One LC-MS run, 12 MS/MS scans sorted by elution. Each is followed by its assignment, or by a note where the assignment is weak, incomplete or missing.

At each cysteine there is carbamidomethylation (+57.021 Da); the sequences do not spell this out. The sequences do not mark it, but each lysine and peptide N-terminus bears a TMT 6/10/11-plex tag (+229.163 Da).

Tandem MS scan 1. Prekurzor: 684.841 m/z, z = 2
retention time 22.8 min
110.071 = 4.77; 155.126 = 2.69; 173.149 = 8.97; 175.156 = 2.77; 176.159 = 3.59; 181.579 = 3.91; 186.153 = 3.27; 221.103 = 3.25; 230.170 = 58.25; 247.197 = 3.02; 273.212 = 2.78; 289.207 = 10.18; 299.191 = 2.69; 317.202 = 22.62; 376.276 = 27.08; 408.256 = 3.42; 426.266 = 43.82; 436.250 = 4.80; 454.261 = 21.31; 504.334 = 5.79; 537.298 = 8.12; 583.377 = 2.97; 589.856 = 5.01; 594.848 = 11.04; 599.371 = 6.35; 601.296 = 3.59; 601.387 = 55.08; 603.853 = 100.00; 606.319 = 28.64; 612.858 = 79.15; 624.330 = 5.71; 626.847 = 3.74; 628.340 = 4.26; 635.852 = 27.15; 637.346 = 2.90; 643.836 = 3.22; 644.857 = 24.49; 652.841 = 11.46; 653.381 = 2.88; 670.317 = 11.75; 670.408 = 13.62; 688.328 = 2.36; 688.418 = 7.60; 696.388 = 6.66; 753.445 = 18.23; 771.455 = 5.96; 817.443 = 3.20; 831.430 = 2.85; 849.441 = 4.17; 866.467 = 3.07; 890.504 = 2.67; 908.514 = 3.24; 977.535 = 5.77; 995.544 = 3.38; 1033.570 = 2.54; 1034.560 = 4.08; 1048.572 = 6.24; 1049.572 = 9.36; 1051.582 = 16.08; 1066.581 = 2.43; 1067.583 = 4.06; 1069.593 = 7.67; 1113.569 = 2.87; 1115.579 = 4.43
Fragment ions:
* 376.276 = y1
* 504.334 = y2
* 601.387 = y3
* 317.202 = b1
* 454.261 = b2
* 601.296 = b3
* 583.377 = y3-18
* 670.408 = y4-98
* 817.443 = y5-98
* 436.250 = b2-18
* 537.298 = b3-64
* 670.317 = b4-98
* 289.207 = a1
* 426.266 = a2
* 635.852 = parent-98^2
* 652.841 = parent-64^2
* 110.071 = immonium H
* 230.170 = cleaved tag
Peptide matches:
  SHM(+15.99)S(+79.97)PQK: near certain, 99%

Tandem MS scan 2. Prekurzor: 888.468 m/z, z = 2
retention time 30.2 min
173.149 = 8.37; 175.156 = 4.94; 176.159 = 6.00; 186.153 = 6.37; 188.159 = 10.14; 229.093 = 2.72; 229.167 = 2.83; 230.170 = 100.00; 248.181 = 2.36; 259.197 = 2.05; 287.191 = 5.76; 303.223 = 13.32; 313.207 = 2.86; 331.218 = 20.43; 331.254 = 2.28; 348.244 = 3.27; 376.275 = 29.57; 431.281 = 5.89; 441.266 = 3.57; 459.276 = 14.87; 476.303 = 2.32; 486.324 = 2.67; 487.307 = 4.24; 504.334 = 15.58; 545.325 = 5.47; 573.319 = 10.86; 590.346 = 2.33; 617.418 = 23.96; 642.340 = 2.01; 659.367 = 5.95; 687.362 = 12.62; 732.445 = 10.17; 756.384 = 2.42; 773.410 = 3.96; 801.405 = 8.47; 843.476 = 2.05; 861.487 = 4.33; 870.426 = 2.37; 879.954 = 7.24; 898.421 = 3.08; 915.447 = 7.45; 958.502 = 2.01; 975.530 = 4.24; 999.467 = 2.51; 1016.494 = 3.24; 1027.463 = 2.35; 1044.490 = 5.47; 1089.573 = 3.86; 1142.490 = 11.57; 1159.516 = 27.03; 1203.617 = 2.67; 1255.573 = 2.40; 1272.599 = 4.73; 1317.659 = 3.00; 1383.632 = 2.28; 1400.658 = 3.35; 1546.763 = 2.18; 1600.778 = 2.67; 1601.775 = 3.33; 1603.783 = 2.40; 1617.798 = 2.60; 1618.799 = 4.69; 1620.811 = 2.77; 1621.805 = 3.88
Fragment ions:
* 376.275 = y1
* 504.334 = y2
* 617.418 = y3
* 732.445 = y4
* 861.487 = y5
* 975.530 = y6
* 1089.573 = y7
* 1203.617 = y8
* 1317.659 = y9
* 331.218 = b1
* 459.276 = b2
* 573.319 = b3
* 687.362 = b4
* 801.405 = b5
* 915.447 = b6
* 1044.490 = b7
* 1159.516 = b8
* 1272.599 = b9
* 1400.658 = b10
* 486.324 = y2-18
* 487.307 = y2-17
* 843.476 = y5-18
* 958.502 = y6-17
* 441.266 = b2-18
* 898.421 = b6-17
* 1027.463 = b7-17
* 1142.490 = b8-17
* 1255.573 = b9-17
* 1383.632 = b10-17
* 303.223 = a1
* 431.281 = a2
* 545.325 = a3
* 659.367 = a4
* 773.410 = a5
* 1016.494 = a7
* 879.954 = parent-17^2
* 229.093 = internal NN
* 230.170 = cleaved tag
Peptide matches:
  TQNNNNEDLQK: near certain, 99%

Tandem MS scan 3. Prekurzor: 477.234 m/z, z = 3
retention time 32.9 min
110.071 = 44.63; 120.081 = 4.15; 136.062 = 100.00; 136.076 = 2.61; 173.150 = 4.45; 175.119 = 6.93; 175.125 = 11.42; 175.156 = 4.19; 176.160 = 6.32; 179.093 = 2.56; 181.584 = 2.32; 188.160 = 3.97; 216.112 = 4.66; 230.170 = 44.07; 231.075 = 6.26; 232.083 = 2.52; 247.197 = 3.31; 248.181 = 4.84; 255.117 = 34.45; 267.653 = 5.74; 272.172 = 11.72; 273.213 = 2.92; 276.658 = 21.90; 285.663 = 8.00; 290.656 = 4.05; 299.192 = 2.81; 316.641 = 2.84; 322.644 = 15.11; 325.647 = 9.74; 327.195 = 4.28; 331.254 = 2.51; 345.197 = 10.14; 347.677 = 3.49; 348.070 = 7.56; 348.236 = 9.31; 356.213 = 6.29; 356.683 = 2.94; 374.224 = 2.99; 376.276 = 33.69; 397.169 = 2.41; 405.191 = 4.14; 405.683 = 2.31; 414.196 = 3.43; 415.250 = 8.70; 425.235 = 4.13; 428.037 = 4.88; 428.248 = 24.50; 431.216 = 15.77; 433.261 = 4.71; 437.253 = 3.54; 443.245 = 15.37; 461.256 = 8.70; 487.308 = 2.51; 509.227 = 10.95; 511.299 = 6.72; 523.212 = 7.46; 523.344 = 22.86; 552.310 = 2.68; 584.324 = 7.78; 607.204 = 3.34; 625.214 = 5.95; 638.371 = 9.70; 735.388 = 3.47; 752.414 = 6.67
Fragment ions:
* 376.276 = y1
* 523.344 = y2
* 638.371 = y3
* 752.414 = y4
* 397.169 = b1
* 735.388 = y4-17
* 356.213 = b2-98
* 443.245 = b3-98
* 523.212 = b3-18
* 290.656 = b4-98^2
* 347.677 = b5-98^2
* 405.191 = b6-98^2
* 110.071 = immonium H
* 120.081 = immonium F
* 230.170 = cleaved tag
Peptide matches:
  S(+79.97)GSHNDFK: very likely, 95%
  SGS(+79.97)HNDFK: long shot, 5%

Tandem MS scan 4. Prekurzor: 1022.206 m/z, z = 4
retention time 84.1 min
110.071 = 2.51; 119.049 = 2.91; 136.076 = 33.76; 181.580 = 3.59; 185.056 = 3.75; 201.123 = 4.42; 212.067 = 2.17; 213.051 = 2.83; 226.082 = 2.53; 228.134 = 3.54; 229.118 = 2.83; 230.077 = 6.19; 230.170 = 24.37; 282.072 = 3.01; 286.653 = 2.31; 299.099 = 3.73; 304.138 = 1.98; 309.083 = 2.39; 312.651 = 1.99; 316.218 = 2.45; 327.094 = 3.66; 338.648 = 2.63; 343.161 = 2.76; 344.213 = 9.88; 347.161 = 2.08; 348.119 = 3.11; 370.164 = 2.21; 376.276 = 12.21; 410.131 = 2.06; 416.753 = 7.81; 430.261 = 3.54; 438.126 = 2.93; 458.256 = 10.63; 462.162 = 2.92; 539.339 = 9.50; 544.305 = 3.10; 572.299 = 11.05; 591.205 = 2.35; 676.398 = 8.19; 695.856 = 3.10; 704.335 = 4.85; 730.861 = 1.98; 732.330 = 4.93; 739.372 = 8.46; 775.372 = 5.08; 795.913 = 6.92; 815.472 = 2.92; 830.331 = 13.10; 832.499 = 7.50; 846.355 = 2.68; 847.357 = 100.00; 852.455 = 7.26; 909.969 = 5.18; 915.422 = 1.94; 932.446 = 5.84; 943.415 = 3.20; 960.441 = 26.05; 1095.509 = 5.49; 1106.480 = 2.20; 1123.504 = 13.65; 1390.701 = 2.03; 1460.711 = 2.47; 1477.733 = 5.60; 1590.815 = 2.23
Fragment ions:
* 376.276 = y1
* 539.339 = y2
* 676.398 = y3
* 832.499 = y4
* 416.753 = y4^2
* 1390.701 = y9
* 695.856 = y9^2
* 1477.733 = y10
* 739.372 = y10^2
* 1590.815 = y11
* 795.913 = y11^2
* 852.455 = y12^2
* 909.969 = y13^2
* 344.213 = b1
* 458.256 = b2
* 572.299 = b3
* 732.330 = b4
* 847.357 = b5
* 960.441 = b6
* 1123.504 = b7
* 815.472 = y4-17
* 1460.711 = y10-17
* 730.861 = y10-17^2
* 830.331 = b5-17
* 943.415 = b6-17
* 1106.480 = b7-17
* 316.218 = a1
* 430.261 = a2
* 544.305 = a3
* 704.335 = a4
* 932.446 = a6
* 1095.509 = a7
* 201.123 = internal IS
* 228.134 = internal NL
* 229.118 = internal DI
* 230.077 = internal DN
* 343.161 = internal DNL
* 110.071 = immonium H
* 136.076 = immonium Y
* 230.170 = cleaved tag
Peptide matches:
  NNNCDIYYS(+79.97)DNENDNLDIISSNQNDRHYK: very likely, 85%
  NNNCDIYY(+79.97)SDNENDNLDIISSNQNDRHYK: long shot, 10%

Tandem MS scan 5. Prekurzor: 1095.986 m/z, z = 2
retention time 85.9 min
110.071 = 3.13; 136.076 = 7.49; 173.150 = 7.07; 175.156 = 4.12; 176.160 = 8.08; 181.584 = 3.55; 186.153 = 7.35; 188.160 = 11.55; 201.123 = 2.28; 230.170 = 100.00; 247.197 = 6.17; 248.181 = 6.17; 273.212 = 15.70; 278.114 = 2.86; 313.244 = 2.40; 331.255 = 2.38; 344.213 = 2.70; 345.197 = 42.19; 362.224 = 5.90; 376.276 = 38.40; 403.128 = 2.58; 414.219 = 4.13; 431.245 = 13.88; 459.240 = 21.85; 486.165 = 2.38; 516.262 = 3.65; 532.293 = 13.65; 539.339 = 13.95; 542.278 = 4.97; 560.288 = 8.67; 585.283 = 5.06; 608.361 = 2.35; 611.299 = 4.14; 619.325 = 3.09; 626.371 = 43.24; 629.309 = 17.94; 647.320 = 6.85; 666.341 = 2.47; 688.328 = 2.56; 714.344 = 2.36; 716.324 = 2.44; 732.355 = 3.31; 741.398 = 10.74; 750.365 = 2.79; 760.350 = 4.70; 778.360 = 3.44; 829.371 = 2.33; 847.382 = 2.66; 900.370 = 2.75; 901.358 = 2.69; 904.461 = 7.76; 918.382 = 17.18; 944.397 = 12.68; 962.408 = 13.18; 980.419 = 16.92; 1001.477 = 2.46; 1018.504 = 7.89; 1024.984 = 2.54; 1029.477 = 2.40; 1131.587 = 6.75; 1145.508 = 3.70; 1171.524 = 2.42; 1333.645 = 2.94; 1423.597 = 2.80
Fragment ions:
* 376.276 = y1
* 539.339 = y2
* 626.371 = y3
* 741.398 = y4
* 904.461 = y5
* 1018.504 = y6
* 1131.587 = y7
* 345.197 = b1
* 459.240 = b2
* 560.288 = b3
* 647.320 = b4
* 778.360 = b5
* 608.361 = y3-18
* 1001.477 = y6-17
* 542.278 = b3-18
* 629.309 = b4-18
* 760.350 = b5-18
* 847.382 = b6-98
* 962.408 = b7-98
* 431.245 = a2
* 532.293 = a3
* 619.325 = a4
* 750.365 = a5
* 278.114 = internal NY
* 136.076 = immonium Y
* 230.170 = cleaved tag
Peptide matches:
  DNTSMS(+79.97)DINYDSYK: very likely, 95%

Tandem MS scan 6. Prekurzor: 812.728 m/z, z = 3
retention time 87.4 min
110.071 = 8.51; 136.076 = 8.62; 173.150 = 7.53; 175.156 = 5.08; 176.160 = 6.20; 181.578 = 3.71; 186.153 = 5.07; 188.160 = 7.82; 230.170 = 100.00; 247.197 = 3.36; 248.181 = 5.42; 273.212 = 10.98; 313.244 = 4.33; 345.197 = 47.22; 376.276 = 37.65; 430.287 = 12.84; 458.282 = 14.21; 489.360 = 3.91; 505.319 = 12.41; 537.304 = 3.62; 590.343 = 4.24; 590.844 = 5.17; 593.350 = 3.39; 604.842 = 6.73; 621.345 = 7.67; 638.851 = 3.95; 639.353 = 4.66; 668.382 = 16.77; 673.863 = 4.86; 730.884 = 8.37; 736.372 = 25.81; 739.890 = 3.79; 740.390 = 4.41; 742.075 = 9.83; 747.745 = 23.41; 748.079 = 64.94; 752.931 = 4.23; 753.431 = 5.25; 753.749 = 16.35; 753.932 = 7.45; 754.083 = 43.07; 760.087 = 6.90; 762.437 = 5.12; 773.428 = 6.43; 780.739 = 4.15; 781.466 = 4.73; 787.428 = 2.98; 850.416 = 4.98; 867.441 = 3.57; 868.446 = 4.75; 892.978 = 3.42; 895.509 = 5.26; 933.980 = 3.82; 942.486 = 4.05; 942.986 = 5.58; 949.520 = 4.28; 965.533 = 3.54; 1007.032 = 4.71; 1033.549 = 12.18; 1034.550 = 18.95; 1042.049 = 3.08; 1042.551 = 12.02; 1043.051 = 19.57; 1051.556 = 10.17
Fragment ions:
* 376.276 = y1
* 505.319 = y2
* 668.382 = y3
* 781.466 = y4
* 895.509 = y5
* 345.197 = b1
* 458.282 = b2
* 621.345 = b3
* 736.372 = b4
* 850.416 = b5
* 638.851 = b7-98^2
* 430.287 = a2
* 593.350 = a3
* 136.076 = immonium Y
* 230.170 = cleaved tag
* 639.353 = b7-98^2 13C
Peptide matches:
  DIYDNKS(+79.97)S(+79.97)NIYEK: near certain, 99%

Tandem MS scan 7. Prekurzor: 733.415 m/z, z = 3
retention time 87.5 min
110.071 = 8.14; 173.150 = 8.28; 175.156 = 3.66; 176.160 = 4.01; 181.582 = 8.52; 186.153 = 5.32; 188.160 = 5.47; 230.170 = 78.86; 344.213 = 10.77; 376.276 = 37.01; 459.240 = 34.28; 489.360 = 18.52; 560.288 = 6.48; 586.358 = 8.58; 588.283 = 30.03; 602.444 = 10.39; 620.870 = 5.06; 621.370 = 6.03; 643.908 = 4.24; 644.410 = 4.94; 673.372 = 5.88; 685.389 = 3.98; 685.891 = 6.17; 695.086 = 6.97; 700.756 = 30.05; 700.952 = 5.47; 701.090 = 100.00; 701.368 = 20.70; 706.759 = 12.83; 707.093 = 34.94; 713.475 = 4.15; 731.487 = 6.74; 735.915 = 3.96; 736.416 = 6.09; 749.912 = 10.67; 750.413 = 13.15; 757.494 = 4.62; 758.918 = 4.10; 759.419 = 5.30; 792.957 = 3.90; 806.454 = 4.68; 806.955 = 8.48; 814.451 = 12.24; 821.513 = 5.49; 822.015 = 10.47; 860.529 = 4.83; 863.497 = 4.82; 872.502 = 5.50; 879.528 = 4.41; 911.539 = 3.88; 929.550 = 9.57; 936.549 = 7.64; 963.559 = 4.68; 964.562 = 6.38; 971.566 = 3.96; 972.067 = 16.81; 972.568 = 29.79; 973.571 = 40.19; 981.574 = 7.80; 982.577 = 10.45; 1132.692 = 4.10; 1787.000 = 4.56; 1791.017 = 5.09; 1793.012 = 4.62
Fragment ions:
* 376.276 = y1
* 489.360 = y2
* 602.444 = y3
* 731.487 = y4
* 860.529 = y5
* 344.213 = b1
* 459.240 = b2
* 588.283 = b3
* 701.368 = b4
* 814.451 = b5
* 586.358 = b6^2
* 713.475 = y4-18
* 929.550 = y6-98
* 643.908 = y7-98^2
* 821.513 = y10-98^2
* 620.870 = b7-98^2
* 685.389 = b8-98^2
* 749.912 = b9-98^2
* 806.454 = b10-98^2
* 560.288 = a3
* 673.372 = a4
* 700.756 = parent-98^3
* 230.170 = cleaved tag
* 621.370 = b7-98^2 13C
* 644.410 = y7-98^2 13C
* 685.891 = b8-98^2 13C
* 750.413 = b9-98^2 13C
* 806.955 = b10-98^2 13C
* 822.015 = y10-98^2 13C
Peptide matches:
  NDEIIKS(+79.97)EEIIK: near certain, 99%

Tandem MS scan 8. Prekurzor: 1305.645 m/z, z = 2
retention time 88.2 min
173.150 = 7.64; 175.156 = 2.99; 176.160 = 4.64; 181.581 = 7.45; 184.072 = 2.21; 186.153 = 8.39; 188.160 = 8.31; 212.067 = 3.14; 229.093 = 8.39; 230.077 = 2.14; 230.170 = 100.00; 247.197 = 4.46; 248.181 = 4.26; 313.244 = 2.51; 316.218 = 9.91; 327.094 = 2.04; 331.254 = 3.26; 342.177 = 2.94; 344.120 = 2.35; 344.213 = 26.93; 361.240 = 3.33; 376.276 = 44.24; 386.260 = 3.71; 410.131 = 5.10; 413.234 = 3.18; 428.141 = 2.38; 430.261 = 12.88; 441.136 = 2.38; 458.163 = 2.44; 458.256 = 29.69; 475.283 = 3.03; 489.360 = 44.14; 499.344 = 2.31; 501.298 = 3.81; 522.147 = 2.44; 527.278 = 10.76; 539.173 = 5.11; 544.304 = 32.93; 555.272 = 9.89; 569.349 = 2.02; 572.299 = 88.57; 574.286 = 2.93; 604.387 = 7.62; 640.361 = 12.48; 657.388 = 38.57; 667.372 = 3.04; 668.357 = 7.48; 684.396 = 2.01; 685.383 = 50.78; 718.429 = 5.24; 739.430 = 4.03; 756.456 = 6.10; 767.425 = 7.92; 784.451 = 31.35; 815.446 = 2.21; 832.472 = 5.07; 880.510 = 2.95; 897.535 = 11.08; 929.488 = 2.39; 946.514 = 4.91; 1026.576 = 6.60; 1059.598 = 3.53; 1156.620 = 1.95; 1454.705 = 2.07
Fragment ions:
* 376.276 = y1
* 489.360 = y2
* 604.387 = y3
* 718.429 = y4
* 832.472 = y5
* 946.514 = y6
* 1059.598 = y7
* 344.213 = b1
* 458.256 = b2
* 572.299 = b3
* 685.383 = b4
* 784.451 = b5
* 897.535 = b6
* 1026.576 = b7
* 815.446 = y5-17
* 929.488 = y6-17
* 1156.620 = y8-18
* 555.272 = b3-17
* 667.372 = b4-18
* 668.357 = b4-17
* 767.425 = b5-17
* 880.510 = b6-17
* 316.218 = a1
* 430.261 = a2
* 544.304 = a3
* 657.388 = a4
* 756.456 = a5
* 229.093 = internal NN
* 230.077 = internal ND
* 342.177 = internal NNI
* 344.120 = internal NND
* 458.163 = internal NNND
* 539.173 = internal LEES(+79.97)
* 230.170 = cleaved tag
Peptide matches:
  NNNIVLEES(+79.97)NDINNNDIK: near certain, 99%

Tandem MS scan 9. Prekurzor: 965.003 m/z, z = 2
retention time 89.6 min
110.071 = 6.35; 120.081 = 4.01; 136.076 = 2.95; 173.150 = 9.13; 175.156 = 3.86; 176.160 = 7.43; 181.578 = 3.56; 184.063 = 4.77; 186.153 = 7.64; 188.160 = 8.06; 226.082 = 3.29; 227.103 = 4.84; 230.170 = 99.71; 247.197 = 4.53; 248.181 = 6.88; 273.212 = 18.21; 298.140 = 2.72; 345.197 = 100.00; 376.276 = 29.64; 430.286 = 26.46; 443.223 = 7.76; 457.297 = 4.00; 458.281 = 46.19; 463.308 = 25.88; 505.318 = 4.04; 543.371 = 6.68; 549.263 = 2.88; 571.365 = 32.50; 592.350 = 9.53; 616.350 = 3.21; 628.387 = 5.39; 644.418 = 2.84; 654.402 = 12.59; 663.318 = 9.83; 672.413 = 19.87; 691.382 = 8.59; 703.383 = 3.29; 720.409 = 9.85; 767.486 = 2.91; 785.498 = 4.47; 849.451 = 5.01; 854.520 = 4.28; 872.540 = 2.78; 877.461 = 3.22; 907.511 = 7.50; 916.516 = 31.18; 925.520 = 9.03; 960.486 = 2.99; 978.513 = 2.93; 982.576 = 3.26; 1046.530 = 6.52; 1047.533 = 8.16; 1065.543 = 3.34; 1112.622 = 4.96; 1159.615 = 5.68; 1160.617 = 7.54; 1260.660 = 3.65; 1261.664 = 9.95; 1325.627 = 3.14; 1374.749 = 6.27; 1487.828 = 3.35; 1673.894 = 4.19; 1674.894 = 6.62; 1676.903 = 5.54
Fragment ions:
* 376.276 = y1
* 463.308 = y2
* 592.350 = y3
* 720.409 = y4
* 849.451 = y5
* 345.197 = b1
* 458.281 = b2
* 571.365 = b3
* 672.413 = b4
* 785.498 = b5
* 703.383 = y4-17
* 960.486 = y6-17
* 1046.530 = y7-98
* 1159.615 = y8-98
* 1260.660 = y9-98
* 654.402 = b4-18
* 767.486 = b5-18
* 854.520 = b6-98
* 982.576 = b7-98
* 430.286 = a2
* 543.371 = a3
* 644.418 = a4
* 230.170 = cleaved tag
* 1047.533 = y7-98 13C
* 1160.617 = y8-98 13C
Peptide matches:
  DILTLS(+79.97)QEQESK: near certain, 99%

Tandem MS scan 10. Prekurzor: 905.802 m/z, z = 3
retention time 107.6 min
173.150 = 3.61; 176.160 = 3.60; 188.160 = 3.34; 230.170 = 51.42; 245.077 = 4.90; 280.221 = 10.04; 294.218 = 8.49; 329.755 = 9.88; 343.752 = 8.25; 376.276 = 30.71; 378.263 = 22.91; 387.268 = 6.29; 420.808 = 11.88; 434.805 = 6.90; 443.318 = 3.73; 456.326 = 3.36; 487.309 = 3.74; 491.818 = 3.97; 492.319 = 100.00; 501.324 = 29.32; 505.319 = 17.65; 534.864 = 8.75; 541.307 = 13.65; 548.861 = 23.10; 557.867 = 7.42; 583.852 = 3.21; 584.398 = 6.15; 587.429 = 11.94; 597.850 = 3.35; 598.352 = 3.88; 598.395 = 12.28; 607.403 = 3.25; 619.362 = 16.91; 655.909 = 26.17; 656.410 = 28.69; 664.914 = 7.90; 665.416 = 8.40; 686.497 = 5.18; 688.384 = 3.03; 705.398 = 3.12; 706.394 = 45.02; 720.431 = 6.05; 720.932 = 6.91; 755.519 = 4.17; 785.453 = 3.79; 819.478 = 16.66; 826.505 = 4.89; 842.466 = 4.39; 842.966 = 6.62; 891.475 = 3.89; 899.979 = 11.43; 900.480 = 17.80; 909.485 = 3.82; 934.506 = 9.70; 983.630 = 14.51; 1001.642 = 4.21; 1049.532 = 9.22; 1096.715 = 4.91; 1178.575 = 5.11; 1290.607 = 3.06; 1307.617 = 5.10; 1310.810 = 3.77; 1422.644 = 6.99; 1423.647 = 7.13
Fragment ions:
* 376.276 = y1
* 505.319 = y2
* 619.362 = y3
* 706.394 = y4
* 819.478 = y5
* 934.506 = y6
* 1049.532 = y7
* 1178.575 = y8
* 1307.617 = y9
* 1422.644 = y10
* 587.429 = b1
* 294.218 = b1^2
* 686.497 = b2
* 343.752 = b2^2
* 541.307 = b5^2
* 597.850 = b6^2
* 487.309 = y2-18
* 688.384 = y4-18
* 755.519 = b3-98
* 378.263 = b3-98^2
* 434.805 = b4-98^2
* 983.630 = b5-98
* 492.319 = b5-98^2
* 1096.715 = b6-98
* 548.861 = b6-98^2
* 598.395 = b7-98^2
* 1310.810 = b8-98
* 655.909 = b8-98^2
* 720.431 = b9-98^2
* 842.466 = b11-98^2
* 899.979 = b12-98^2
* 245.077 = internal DE
* 230.170 = cleaved tag
* 598.352 = b6^2 13C
* 656.410 = b8-98^2 13C
* 720.932 = b9-98^2 13C
* 842.966 = b11-98^2 13C
* 900.480 = b12-98^2 13C
* 1423.647 = y10 13C
Peptide matches:
  KVS(+79.97)IDLVDEEDDISNEK: near certain, 99%

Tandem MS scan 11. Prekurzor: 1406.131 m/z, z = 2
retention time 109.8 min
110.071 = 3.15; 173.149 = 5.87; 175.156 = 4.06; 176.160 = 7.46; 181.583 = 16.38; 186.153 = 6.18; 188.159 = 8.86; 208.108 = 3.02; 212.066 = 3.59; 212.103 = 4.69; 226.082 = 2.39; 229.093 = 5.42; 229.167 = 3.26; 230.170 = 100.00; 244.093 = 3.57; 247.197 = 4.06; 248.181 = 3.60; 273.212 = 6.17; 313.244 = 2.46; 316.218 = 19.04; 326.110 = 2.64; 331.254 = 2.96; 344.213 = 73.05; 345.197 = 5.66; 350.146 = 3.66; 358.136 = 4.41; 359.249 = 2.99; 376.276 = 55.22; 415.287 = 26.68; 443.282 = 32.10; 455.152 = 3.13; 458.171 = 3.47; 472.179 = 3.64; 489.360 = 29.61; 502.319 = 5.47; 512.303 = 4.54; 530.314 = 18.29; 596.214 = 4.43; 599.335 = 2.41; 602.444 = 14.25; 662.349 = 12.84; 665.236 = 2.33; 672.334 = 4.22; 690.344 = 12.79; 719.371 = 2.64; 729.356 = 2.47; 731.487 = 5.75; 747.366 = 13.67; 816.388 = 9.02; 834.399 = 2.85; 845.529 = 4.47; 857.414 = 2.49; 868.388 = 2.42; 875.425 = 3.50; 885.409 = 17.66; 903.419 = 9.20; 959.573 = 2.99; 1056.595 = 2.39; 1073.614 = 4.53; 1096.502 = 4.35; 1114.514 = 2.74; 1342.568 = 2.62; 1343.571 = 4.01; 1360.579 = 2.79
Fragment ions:
* 376.276 = y1
* 489.360 = y2
* 602.444 = y3
* 731.487 = y4
* 845.529 = y5
* 959.573 = y6
* 1073.614 = y7
* 857.414 = y12^2
* 344.213 = b1
* 443.282 = b2
* 530.314 = b3
* 690.344 = b4
* 747.366 = b5
* 834.399 = b6
* 359.249 = y1-17
* 1056.595 = y7-17
* 512.303 = b3-18
* 672.334 = b4-18
* 729.356 = b5-18
* 816.388 = b6-18
* 903.419 = b7-98
* 1114.514 = b9-98
* 1360.579 = b11-98
* 316.218 = a1
* 415.287 = a2
* 502.319 = a3
* 662.349 = a4
* 719.371 = a5
* 212.103 = internal PN
* 226.082 = internal NE-18
* 229.093 = internal NN
* 244.093 = internal NE
* 358.136 = internal NNE
* 458.171 = internal PNMD
* 472.179 = internal NNNE
* 230.170 = cleaved tag
Peptide matches:
  NVSCGSS(+79.97)PNMDS(+79.97)INNNEIIK: very likely, 95%

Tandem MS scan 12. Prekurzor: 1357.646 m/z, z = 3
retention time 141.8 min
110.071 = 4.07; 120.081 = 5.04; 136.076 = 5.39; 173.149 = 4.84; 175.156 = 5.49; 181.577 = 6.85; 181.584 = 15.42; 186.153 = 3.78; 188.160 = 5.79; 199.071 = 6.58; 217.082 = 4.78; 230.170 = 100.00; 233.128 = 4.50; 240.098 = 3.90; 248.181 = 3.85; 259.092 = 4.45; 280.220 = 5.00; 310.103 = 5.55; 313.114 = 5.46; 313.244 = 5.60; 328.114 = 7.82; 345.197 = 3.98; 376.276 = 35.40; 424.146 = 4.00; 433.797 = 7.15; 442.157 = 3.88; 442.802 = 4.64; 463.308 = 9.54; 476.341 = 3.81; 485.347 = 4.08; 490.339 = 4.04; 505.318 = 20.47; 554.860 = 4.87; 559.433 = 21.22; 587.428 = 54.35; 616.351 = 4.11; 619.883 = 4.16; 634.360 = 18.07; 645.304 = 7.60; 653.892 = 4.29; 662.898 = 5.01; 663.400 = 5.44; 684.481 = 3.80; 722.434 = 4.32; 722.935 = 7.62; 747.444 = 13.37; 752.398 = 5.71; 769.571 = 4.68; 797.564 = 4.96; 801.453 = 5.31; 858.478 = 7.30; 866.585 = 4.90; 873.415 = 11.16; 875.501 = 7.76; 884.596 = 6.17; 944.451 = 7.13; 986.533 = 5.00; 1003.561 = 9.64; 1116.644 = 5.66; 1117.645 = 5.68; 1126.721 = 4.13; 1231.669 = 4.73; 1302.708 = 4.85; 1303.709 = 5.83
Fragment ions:
* 376.276 = y1
* 505.318 = y2
* 634.360 = y3
* 747.444 = y4
* 875.501 = y5
* 1003.561 = y6
* 1116.644 = y7
* 1231.669 = y8
* 1302.708 = y9
* 587.428 = b1
* 684.481 = b2
* 797.564 = b3
* 884.596 = b4
* 442.802 = b4^2
* 1126.721 = b6
* 616.351 = y3-18
* 858.478 = y5-17
* 986.533 = y6-17
* 866.585 = b4-18
* 433.797 = b4-18^2
* 490.339 = b5-18^2
* 554.860 = b6-18^2
* 662.898 = b8-98^2
* 559.433 = a1
* 769.571 = a3
* 199.071 = internal ES-18
* 217.082 = internal ES
* 259.092 = internal EE
* 120.081 = immonium F
* 230.170 = cleaved tag
* 663.400 = b8-98^2 13C
* 1117.645 = y7 13C
* 1303.709 = y9 13C
Peptide matches:
  KPLSIEES(+79.97)FENS(+79.97)EESEESVADIQQLEEK: long shot, 20%
  KPLSIEES(+79.97)FENSEESEES(+79.97)VADIQQLEEK: long shot, 20%
  KPLSIEES(+79.97)FENSEES(+79.97)EESVADIQQLEEK: long shot, 20%
  KPLS(+79.97)IEESFENS(+79.97)EESEESVADIQQLEEK: long shot, 10%

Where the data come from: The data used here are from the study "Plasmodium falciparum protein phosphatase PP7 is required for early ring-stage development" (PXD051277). Derived from Plasmodium falciparum 3D7. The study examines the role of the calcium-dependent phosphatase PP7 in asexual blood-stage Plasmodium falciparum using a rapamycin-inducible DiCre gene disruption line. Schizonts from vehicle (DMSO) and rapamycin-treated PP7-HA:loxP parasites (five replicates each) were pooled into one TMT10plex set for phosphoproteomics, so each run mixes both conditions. The sample: strain: 3D7 DiCre PP7-HA:loxP; material: schizonts (saponin-lysed parasite pellet); medium: RPMI 1640 with Albumax II in human erythrocytes; extract: SMOAC phosphopeptide enrichment, basic reversed-phase fractionation; tmt channels: vehicle (DMSO) vs rapamycin-induced PP7 disruption, 5 each; fraction: fraction 4. The proteins had been digested by trypsin. Fragmentation was carried out by HCD, with Orbitrap Eclipse as the instrument.